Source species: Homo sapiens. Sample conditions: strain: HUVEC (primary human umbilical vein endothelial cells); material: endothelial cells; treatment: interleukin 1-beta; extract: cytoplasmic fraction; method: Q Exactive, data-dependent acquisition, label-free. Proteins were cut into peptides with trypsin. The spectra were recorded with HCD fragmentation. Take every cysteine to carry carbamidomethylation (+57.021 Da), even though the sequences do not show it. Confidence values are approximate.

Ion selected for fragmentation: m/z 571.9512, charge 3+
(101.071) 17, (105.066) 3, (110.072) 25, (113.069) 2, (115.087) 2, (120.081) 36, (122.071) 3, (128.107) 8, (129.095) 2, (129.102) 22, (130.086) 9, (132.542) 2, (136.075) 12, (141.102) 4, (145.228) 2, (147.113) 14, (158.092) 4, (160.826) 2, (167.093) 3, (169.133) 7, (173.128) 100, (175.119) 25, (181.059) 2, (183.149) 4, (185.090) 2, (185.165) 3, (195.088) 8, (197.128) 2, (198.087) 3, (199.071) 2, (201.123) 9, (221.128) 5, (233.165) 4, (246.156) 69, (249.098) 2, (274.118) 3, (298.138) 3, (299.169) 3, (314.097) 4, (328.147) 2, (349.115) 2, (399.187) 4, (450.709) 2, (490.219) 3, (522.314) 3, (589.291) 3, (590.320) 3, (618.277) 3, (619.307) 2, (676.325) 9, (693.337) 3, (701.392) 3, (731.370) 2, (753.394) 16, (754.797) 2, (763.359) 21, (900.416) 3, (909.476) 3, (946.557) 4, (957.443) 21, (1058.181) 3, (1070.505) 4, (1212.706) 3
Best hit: SIQN[+0.9840]SLLGHSSVEDAR
P(correct): 95%
PTMs: deamidation on N4
Elemental formula: C70H116N22O28
Share of listed intensity explained: 59%
From protein: Interferon-stimulated gene 20 kDa protein (ISG20, Q96AZ6)
Protein positions: 141-156
Observed mass: 1712.832 Da
Residues the ladder does not order: S1-I2, N4-L6, E13-D14
Marked peaks:
| m/z | ion |
|---|---|
| 173.128 | a(2) |
| 246.156 | y(2) |
| 110.072 | immonium H |
| 175.119 | y(1) |
| 763.359 | y(7) |
| 957.443 | y(9) |
| 101.071 | immonium Q |
| 676.325 | y(6) |
| 201.123 | b(2) |
| 195.088 | int GH |
| 1070.505 | y(10) |
| 158.092 | y(1)-NH3 |
| 900.416 | y(8) |
| 167.093 | int GH-CO |
| 589.291 | y(5) |
| 490.219 | y(4) |
| 693.337 | y(13)²⁺ |
| 450.709 | y(8)²⁺ |